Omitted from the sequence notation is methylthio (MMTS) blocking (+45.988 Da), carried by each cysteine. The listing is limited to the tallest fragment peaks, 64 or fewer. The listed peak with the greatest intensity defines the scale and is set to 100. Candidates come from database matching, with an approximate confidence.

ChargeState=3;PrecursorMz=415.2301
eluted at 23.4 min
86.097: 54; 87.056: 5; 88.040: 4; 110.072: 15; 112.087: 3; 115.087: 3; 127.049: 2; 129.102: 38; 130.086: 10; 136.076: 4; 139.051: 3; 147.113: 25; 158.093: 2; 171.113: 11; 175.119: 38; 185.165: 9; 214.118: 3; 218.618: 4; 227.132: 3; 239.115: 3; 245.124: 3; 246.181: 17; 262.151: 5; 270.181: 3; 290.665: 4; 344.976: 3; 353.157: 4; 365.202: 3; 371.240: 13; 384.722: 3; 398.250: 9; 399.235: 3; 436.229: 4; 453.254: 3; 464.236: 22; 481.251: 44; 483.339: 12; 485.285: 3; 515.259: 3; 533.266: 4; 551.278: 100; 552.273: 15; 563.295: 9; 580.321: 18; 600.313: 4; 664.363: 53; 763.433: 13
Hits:
  KNTHVISTTSR (99%)
Mods: none
Bonds covered: 5 of 10
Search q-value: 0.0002
Source protein: ATP-dependent helicase FUN30 (FUN30, P31380)
Position in protein: 539-549
Fragment assignments:
m/z 551.278: y5+
m/z 86.097: Imm-L/I
m/z 664.363: y6+
m/z 481.251: b4+
m/z 175.119: y1+
m/z 580.321: b5+
m/z 110.072: Imm-H
m/z 763.433: y7+
m/z 563.295: b5-NH3+
m/z 262.151: y2+
m/z 87.056: Imm-N
m/z 353.157: int(NTH)
m/z 533.266: y5-H2O+
m/z 290.665: b5++
m/z 239.115: int(TH)
m/z 245.124: y2-NH3+
m/z 453.254: a4+
m/z 112.087: Imm-R-NH3
m/z 158.093: y1-NH3+

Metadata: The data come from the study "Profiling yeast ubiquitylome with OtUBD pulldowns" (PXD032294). Origin (species): Saccharomyces cerevisiae. Sample details: material: whole cell lysate, affinity pulldown eluate; medium: YPD; time: mid-exponential phase. The sample was digested using trypsin. Tandem mass spectra were obtained on Q Exactive.